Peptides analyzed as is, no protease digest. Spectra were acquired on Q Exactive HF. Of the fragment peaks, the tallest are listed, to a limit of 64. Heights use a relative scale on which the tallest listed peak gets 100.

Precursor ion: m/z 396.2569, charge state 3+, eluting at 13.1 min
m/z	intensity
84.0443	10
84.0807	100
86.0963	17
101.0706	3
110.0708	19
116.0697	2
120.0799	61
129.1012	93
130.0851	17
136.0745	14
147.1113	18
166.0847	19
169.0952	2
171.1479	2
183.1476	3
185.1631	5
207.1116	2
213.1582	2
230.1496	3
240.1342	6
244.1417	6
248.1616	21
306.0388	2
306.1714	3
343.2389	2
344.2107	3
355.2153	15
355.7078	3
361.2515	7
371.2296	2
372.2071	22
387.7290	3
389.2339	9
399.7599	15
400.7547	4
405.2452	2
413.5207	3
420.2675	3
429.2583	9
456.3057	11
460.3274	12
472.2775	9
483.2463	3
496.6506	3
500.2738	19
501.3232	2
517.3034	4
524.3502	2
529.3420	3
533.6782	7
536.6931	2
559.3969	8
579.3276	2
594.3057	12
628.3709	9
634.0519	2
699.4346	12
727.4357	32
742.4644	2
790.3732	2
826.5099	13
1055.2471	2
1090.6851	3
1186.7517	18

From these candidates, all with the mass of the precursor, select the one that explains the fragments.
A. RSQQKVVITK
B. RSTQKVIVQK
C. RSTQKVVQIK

A = RSQQKVVITK.

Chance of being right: 0.99
Annotated peaks: 84.0443 [imm Q-NH3], 84.0807 [imm K-NH3], 86.0963 [imm L/I], 101.0706 [imm Q], 116.0697 [y2-NH3++], 130.0851 [y1-NH3+], 147.1113 [y1+], 230.1496 [y2-H2O+], 244.1417 [b2+], 248.1616 [y2+], 306.1714 [b5-NH3++], 343.2389 [y3-H2O+], 344.2107 [a3+], 355.2153 [b6-H2O++], 355.7078 [b6-NH3++], 361.2515 [y3+], 372.2071 [b3+], 399.7599 [y7-NH3++], 405.2452 [b7-NH3++], 460.3274 [y4+], 472.2775 [a4+], 483.2463 [b4-NH3+], 500.2738 [b4+], 559.3969 [y5+], 628.3709 [b5+], 699.4346 [a6+], 727.4357 [b6+], 826.5099 [b7+], 1186.7517 [prec+]